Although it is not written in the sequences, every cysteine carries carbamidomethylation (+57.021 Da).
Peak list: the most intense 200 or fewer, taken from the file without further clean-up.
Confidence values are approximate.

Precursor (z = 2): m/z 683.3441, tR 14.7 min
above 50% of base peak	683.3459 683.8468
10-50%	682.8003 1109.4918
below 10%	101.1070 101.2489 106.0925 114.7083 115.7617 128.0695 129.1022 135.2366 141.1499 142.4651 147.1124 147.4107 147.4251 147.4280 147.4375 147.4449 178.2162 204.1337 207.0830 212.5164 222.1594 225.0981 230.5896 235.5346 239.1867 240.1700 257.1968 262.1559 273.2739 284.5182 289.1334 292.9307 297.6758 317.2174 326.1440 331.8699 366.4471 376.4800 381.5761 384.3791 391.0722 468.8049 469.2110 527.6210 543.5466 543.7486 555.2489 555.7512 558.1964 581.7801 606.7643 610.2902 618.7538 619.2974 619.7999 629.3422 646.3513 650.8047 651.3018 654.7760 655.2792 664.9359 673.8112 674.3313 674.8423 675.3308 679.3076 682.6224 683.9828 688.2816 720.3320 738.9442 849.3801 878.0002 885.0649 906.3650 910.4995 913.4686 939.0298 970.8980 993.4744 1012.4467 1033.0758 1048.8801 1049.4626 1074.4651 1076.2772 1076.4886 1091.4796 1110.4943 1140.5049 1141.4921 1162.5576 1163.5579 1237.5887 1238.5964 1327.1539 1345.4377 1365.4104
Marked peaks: y1+ at 147.1124, y2+ at 204.1337, y3+ at 317.2174, y6+ at 720.3320, y7+ at 849.3801, y8+ at 1012.4467, y9+ at 1109.4918, y9++ at 555.2489, y10+ at 1237.5887, y10++ at 619.2974, b2+ at 257.1968, b5+ at 646.3513, b8+ at 1049.4626, b9+ at 1162.5576, b9++ at 581.7801, b10++ at 610.2902, y1-H2O+ at 129.1022, y9-H2O+ at 1091.4796, b2-H2O+ at 239.1867, b2-NH3+ at 240.1700, a1+ at 101.1070, prec++ at 683.3459, y9++ iso1 at 555.7512, y10++ iso1 at 619.7999, prec++ iso1 at 683.8468, y9+ iso1 at 1110.4943, b9+ iso1 at 1163.5579
Peptide call: KKPYECNELGK (99%)
Precursor mass error: -1.6 ppm
Backbone bonds with an ion: 8 of 10
Neutral mass: 1364.674 Da

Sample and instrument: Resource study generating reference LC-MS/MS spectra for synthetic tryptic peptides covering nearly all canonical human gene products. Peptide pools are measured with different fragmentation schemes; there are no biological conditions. Experimental condition: run type: standard. How were the ions fragmented? By HCD. These are synthetic peptides, not a digest.